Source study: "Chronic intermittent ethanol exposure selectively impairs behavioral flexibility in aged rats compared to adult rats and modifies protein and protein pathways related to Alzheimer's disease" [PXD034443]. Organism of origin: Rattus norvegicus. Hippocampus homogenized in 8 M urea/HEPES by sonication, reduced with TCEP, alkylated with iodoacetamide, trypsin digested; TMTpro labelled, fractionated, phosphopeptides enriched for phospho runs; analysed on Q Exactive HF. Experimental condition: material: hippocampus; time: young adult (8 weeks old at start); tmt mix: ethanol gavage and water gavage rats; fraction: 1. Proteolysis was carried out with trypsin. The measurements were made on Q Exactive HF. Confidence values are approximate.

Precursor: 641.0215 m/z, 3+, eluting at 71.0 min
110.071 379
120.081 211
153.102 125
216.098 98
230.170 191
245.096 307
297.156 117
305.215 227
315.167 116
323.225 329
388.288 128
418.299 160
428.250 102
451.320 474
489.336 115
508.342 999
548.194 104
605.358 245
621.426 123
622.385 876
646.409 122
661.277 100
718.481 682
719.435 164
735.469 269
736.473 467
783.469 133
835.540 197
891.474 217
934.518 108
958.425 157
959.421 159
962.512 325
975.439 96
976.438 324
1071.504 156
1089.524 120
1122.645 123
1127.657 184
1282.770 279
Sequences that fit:
1. QSVLC[+57.0215]GSQNIVLNGK[+304.2071] (99%)
PTMs: carbamidomethylation on C5 and a TMTpro tag on K15
Monoisotopic mass: 1920.0423 Da
Explained intensity: 36%
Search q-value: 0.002
Organism: Rattus norvegicus
Neutral mass: 1920.043 Da
Marked peaks: 216.098: b2, 297.156: b3-H2O, 305.215: intact tag, 315.167: b3, 428.250: b4, 451.320: y1, 508.342: y2, 605.358: y3-NH3, 622.385: y3, 735.469: y4